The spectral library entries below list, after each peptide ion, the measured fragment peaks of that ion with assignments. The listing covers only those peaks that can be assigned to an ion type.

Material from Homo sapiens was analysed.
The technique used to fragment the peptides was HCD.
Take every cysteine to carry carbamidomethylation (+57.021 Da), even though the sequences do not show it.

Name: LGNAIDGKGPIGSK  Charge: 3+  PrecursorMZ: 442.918
(129.102,100.00) y1-H2O+,
(130.086,26.98) y1-NH3+,
(143.118,13.49) a2+,
(147.113,34.18) y1+,
(171.113,13.18) b2+,
(234.146,11.47) y2+,
(243.109,46.34) GNA internal,
(268.166,5.22) GPI internal,
(285.156,6.25) b3+,
(291.166,24.24) y3+,
(299.173,9.00) NAI internal,
(328.198,4.68) a4+,
(339.166,4.60) b4-NH3+,
(356.193,5.75) b4+,
(372.225,13.11) y8++,
(404.250,5.13) y4+,
(429.738,20.39) y9++,
(486.280,18.84) y10++,
(501.303,25.49) y5+,
(521.799,12.29) y11++,
(540.312,8.51) y6-H2O+,
(558.325,63.62) y6+,
(598.817,9.81) y13-NH3++,
(607.331,16.59) y13++,
(686.421,8.74) y7+,
(743.442,39.77) y8+,
(840.456,12.92) y9-H2O+,
(858.469,82.32) y9+,
(971.553,17.96) y10+
Est. probability: 99%

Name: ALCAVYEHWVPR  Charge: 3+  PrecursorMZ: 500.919
(102.055,10.84) imm. E,
(110.072,34.01) imm. H,
(133.043,42.41) imm. C(cam),
(136.076,52.05) imm. Y,
(157.134,100.00) a2+,
(158.093,6.76) y1-NH3+,
(159.092,16.37) imm. W,
(175.119,27.73) y1+,
(185.128,22.63) b2+,
(255.145,10.89) y2-NH3+,
(272.172,39.82) y2+,
(331.144,26.03) CAV internal,
(345.158,6.17) b3+,
(347.692,25.95) y5++,
(371.241,18.23) y3+,
(403.205,5.72) y6-H2O++,
(430.173,9.47) YEH internal,
(493.745,18.35) y7++,
(543.280,12.88) y8++,
(557.319,43.92) y4+,
(578.796,14.39) y9++,
(658.813,9.58) y10++,
(694.377,42.50) y5+,
(823.422,28.98) y6+,
(986.484,47.85) y7+,
(1085.549,19.84) y8+
Est. probability: 99%